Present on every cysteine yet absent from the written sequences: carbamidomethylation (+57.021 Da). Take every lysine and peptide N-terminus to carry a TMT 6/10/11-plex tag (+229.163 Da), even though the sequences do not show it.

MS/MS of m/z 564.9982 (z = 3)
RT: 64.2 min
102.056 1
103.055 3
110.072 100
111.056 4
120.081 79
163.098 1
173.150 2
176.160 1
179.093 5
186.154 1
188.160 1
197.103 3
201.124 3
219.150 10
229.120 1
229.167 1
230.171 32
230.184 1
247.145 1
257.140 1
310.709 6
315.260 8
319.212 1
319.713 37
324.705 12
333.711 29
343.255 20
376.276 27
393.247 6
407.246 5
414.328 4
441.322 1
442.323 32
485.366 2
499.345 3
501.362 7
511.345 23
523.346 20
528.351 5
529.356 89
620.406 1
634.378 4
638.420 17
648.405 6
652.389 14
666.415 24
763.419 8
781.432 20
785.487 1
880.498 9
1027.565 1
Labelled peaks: 376.276 y1 | 523.346 y2 | 652.389 y3 | 781.432 y4 | 880.498 y5 | 1027.565 y6 | 343.255 b1 | 442.323 b2 | 529.356 b3 | 666.415 b4 | 333.711 b4^2+ | 407.246 b5^2+ | 634.378 y3-H2O | 763.419 y4-H2O | 511.345 b3-H2O | 648.405 b4-H2O | 324.705 b4-H2O^2+ | 315.260 a1 | 414.328 a2 | 501.362 a3 | 638.420 a4 | 201.124 int(VE-CO) | 219.150 int(FV-CO) | 229.120 int(VE) | 247.145 int(FV) | 102.056 immonium E | 110.072 immonium H | 120.081 immonium F | 230.171 tag ion
Sequences that fit:
1. LVSHFVEEFK - 99%
Formula: C75[13C]8H127N15[15N]2O20 | Calculated mass: 1691.9652 Da | Precursor error: +4.4 ppm | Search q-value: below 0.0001

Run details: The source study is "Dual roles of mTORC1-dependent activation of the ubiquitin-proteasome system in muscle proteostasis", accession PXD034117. The sample is from Mus musculus. Peptides were generated by digestion with trypsin. Data acquired on Q Exactive HF.